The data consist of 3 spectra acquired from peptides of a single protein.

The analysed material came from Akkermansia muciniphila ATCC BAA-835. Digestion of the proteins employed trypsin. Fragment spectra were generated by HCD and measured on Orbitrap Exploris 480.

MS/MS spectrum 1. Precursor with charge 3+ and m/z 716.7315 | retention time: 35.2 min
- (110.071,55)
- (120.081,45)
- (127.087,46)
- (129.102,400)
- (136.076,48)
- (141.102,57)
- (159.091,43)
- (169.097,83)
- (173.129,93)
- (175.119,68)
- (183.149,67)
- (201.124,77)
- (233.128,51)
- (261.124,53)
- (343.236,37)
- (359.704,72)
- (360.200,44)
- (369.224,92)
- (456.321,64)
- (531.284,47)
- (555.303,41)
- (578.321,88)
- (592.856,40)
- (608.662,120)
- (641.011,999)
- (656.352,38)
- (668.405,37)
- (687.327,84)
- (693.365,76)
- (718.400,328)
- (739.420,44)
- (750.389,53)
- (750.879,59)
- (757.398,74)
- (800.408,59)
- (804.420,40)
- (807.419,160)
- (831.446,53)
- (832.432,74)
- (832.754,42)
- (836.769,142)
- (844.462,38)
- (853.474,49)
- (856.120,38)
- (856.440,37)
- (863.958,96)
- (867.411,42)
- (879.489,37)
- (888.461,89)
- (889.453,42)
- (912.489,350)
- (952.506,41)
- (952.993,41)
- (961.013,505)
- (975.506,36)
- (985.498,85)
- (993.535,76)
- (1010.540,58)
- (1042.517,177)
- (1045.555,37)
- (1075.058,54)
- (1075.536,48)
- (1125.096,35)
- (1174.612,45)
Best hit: KVPPIIDTESRFLNTYVR
Estimated confidence: 0.99
Other candidates: n/a
Peak labels: 120.081 imm F; 136.076 imm Y; 175.119 y1; 578.321 y9(2+); 608.662 y15(3+); 641.011 y16(3+); 693.365 y11(2+); 750.879 y12(2+); 807.419 y13(2+); 863.958 y14(2+); 912.489 y7; 952.506 y16-NH3(2+); 961.013 y16(2+); 1010.540 y17(2+)
Likely also present: KITIPDPNNIGPMTTWPPR (3+, m/z 716.72): 343.236 b3; 369.224 y3; 456.321 b4; 555.303 y4; 656.352 y5; 757.398 y6; 879.489 b8; 985.498 y8; 993.535 b9; 1042.517 y9

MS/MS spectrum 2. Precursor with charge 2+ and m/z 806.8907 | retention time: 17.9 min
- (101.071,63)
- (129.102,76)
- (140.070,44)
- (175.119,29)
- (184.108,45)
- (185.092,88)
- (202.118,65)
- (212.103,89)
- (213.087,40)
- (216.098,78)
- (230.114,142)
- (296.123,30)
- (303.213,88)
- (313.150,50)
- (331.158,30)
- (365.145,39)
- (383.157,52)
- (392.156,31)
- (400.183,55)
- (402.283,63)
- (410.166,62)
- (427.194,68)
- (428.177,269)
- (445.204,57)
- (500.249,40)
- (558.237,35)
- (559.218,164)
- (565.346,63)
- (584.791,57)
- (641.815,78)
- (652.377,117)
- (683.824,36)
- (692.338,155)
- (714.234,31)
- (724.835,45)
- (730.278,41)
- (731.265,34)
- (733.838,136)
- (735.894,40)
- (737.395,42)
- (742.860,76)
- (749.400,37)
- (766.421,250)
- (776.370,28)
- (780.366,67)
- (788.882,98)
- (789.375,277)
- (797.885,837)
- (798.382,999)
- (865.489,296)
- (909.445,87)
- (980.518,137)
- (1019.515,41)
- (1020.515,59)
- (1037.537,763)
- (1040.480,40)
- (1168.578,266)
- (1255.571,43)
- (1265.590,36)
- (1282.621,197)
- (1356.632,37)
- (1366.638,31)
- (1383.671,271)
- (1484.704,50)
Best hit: QTTNMGDVNSYVRK
Estimated confidence: 0.99
Other candidates: n/a
Peak labels: 101.071 a1; 129.102 y1-H2O; 202.118 a2; 212.103 b2-H2O; 213.087 b2-NH3; 216.098 int(TN); 230.114 b2; 303.213 y2; 313.150 b3-H2O; 331.158 b3; 365.145 int(NSY); 402.283 y3; 427.194 b4-H2O; 428.177 b4-NH3; 445.204 b4; 558.237 b5-H2O; 559.218 b5-NH3; 565.346 y4; 584.791 y10(2+); 641.815 y11(2+); 652.377 y5; 683.824 y12-NH3(2+); 692.338 y12(2+); 724.835 b13-H2O(2+); 730.278 b7-H2O; 731.265 b7-NH3; 733.838 b13(2+); 742.860 y13(2+); 749.400 y6-NH3; 766.421 y6; 797.885 prec-H2O(2+); 798.382 prec-NH3(2+); 865.489 y7; 980.518 y8; 1020.515 y9-NH3; 1037.537 y9; 1168.578 y10; 1265.590 y11-NH3; 1282.621 y11; 1366.638 y12-NH3; 1383.671 y12; 1484.704 y13

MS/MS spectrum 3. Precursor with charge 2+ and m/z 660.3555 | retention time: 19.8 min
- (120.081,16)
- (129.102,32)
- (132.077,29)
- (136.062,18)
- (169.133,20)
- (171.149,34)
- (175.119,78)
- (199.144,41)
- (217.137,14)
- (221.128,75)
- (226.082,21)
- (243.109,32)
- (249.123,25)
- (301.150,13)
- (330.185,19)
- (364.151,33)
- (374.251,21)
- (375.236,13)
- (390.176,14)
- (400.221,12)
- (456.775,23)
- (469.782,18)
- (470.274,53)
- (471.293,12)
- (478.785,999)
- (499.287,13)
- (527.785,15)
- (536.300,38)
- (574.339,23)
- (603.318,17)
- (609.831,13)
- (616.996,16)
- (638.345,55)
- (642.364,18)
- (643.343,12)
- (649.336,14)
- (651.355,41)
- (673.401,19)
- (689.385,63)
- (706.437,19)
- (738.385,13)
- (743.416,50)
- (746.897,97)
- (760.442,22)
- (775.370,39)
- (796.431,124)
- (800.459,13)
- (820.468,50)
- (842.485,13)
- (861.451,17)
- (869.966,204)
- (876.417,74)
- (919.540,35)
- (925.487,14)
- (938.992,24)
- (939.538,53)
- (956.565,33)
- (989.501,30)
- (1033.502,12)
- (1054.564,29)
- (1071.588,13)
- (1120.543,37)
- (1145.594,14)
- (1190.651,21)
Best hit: TFDPVTTNRLR
Estimated confidence: 0.99
Other candidates: n/a
Peak labels: 120.081 imm F; 175.119 y1; 221.128 a2; 249.123 b2; 364.151 b3; 469.782 y8-H2O(2+); 470.274 y8-NH3(2+); 478.785 y8(2+); 527.785 y9-NH3(2+); 536.300 y9(2+); 609.831 y10(2+); 642.364 y5-NH3; 651.355 prec-H2O(2+); 743.416 y6-NH3; 760.442 y6; 842.485 y7-NH3; 876.417 b8; 939.538 y8-NH3; 956.565 y8; 1054.564 y9-NH3; 1071.588 y9; 1145.594 b10

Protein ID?
PDZ domain-containing protein (Amuc_2107, B2UPN8).

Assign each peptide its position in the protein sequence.
QTTNMGDVNSYVRK (318-331), KVPPIIDTESRFLNTYVR (971-988), TFDPVTTNRLR (1418-1428).

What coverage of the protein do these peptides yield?
The protein has 1458 residues and they cover 43 of them (3%).